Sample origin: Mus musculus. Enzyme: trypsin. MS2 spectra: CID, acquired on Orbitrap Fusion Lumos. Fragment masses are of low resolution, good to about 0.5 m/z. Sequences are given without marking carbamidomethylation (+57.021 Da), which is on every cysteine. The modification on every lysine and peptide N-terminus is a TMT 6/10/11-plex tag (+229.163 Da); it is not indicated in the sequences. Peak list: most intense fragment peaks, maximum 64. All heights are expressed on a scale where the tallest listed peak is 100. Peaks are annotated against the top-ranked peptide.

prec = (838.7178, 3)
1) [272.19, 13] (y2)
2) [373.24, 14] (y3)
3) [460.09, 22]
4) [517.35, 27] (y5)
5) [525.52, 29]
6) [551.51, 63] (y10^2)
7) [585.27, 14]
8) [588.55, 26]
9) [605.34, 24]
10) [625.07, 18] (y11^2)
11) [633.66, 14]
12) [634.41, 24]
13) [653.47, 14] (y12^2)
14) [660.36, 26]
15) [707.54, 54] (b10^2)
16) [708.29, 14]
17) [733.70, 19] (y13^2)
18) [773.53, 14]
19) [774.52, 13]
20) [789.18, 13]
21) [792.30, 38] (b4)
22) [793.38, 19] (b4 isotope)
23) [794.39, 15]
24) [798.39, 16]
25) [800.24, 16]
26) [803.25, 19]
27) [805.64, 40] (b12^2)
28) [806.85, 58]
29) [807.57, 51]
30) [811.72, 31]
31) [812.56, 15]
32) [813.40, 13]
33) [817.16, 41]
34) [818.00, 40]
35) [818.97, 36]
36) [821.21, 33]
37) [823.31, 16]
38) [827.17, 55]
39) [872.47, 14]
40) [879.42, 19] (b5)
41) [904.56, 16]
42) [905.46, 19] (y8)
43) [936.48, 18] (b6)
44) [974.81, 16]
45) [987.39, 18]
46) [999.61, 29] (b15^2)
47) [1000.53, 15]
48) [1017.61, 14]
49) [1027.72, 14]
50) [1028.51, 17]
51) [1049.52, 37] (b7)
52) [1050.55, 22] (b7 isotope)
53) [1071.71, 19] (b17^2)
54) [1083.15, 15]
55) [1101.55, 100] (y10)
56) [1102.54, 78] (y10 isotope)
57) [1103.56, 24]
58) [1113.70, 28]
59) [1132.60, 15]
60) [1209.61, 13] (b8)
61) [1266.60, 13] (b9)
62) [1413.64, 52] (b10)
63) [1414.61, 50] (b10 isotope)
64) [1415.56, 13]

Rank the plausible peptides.
CECLSGLCGFPVCEVGSTPR
Confidence: 99%

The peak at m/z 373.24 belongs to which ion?
That's y3 at m/z 373.24, in other words the last 3 residues (TPR), charge 1+.

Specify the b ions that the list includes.
b4, b5, b6, b7, b8, b9, b10, b12, b15 and b17.

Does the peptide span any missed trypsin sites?
No.

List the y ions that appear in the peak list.
y2, y3, y5, y8, y10, y11, y12 and y13.